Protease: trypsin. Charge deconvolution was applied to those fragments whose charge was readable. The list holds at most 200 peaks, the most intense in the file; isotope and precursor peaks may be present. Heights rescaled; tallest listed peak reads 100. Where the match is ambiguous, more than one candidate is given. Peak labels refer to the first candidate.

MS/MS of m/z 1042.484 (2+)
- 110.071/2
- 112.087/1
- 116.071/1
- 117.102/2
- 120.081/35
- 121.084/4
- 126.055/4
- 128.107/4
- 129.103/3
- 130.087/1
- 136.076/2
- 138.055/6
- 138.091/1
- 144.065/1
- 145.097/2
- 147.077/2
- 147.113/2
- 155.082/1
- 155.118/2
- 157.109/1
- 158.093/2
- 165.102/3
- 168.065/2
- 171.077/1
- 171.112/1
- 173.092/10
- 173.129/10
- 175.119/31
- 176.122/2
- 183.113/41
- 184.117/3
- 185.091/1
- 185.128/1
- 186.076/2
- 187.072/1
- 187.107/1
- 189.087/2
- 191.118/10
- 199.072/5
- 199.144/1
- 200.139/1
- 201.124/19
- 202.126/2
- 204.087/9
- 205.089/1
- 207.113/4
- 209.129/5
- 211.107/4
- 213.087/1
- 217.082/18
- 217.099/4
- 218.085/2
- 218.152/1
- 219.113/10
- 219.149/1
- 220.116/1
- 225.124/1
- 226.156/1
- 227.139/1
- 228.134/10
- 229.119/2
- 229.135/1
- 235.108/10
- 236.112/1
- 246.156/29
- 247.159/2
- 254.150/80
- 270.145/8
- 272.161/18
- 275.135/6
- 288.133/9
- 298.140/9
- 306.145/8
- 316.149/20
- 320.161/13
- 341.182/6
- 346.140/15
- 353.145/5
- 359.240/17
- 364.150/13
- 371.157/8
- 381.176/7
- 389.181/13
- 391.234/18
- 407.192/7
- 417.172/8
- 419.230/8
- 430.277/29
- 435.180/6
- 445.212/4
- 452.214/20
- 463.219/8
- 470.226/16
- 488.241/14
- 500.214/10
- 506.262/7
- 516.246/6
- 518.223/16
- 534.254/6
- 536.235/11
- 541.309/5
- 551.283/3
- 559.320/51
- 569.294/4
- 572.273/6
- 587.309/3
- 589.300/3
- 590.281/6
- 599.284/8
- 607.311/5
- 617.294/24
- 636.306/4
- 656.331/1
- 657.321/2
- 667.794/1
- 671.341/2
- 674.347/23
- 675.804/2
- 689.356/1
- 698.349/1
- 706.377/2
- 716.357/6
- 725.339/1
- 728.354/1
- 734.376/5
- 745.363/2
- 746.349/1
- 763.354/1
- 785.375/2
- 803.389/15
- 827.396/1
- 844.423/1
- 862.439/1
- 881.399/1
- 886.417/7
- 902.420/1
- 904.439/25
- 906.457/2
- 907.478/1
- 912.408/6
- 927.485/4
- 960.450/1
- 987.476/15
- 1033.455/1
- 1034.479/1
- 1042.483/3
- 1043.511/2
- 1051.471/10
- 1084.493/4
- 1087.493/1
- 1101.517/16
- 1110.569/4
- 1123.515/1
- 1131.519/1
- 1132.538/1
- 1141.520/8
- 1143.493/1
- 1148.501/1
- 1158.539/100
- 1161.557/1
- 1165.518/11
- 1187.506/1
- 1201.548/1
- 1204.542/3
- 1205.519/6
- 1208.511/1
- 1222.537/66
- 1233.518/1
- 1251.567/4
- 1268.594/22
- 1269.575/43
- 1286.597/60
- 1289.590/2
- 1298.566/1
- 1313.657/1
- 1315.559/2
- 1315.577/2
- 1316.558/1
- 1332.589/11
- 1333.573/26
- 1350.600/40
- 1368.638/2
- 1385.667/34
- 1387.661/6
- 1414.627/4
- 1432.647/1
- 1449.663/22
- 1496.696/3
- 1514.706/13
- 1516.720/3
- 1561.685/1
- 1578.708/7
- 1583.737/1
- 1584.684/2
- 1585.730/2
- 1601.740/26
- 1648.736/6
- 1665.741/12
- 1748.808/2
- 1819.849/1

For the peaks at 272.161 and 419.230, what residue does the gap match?
The separation is 147.069, consistent with phenylalanine (F) at residue mass 147.068.

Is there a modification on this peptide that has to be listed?
Yes, record oxidation on M11.

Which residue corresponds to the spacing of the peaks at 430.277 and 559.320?
The spacing of 129.043 matches glutamate (E), whose residue mass is 129.043.

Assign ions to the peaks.
y_11-CH4SO 1158.54
b_3-H2O 254.15
y_11 1222.54
y_12-CH4SO 1286.60
y_5 559.32
b_2-H2O 183.11
y_12 1350.60
immonium F 120.08
y_13-CH4SO 1385.67
y_1 175.12
y_4 430.28
y_2 246.16
y_15-CH4SO 1601.74
y_12-NH3 1333.57
y_8 904.44
b_6-H2O 617.29
y_6 674.35
y_13 1449.66
int. SEV 316.15
b_2 201.12
a_4 391.23
b_3 272.16
int. SE 217.08
y_3 359.24
y_10-CH4SO 1101.52
y_7 803.39
int. FSE-H2O 346.14
y_9-CH4SO 987.48
y_14-CH4SO 1514.71
int. TAF 320.16
int. FSE 364.15
y_15 1665.74
y_12-H2O 1332.59
y_10 1165.52
int. FS 235.11
int. AF-CO 191.12
a_2 173.13
int. AF 219.11
int. VQ 228.13
y_9 1051.47
int. TA 173.09
int. AFS-H2O 288.13
int. SEV-H2O 298.14
b_4 419.23
int. AFS 306.15
int. FSEV 463.22
int. TAFS 407.19
y_14 1578.71
b_5 506.26
y_11-NH3 1205.52
b_7-H2O 716.36
b_7 734.38
int. SE-H2O 199.07
y_5-H2O 541.31
immonium F isotope 121.08
int. FS-H2O 217.10
int. EV-H2O 211.11
int. FS-CO 207.11
b_2-H2O isotope 184.12
prec 2+ 1042.48
y_2 isotope 247.16
int. SE-CO 189.09
int. TA-CO 145.10
y_1-NH3 158.09
y_16-CH4SO 1748.81
int. EV 229.12
y_7-H2O 785.38
y_1 isotope 176.12
y_12 2+ 675.80
y_6-NH3 657.32
int. SE isotope 218.09
b_2 isotope 202.13
a_7 706.38
y_17-CH4SO 1819.85
y_6-H2O 656.33
b_8-H2O 844.42
int. TA-H2O 155.08
y_13-NH3 1432.65
int. VQ isotope 229.14
y_1-H2O 157.11
int. FS isotope 236.11
y_14-NH3 1561.69
b_8 862.44
int. AF isotope 220.12
int. VQ-CO 200.14
immonium R-NH3 112.09
int. AL 185.13
y_13 2+ 725.34
y_9-H2O 1033.46
b_9-NH3 902.42

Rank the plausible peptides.
VTAFSEVQGNM[Oxidation]TEDEALAR
ID confidence: confident

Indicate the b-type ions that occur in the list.
b2, b3, b4, b5, b7 and b8.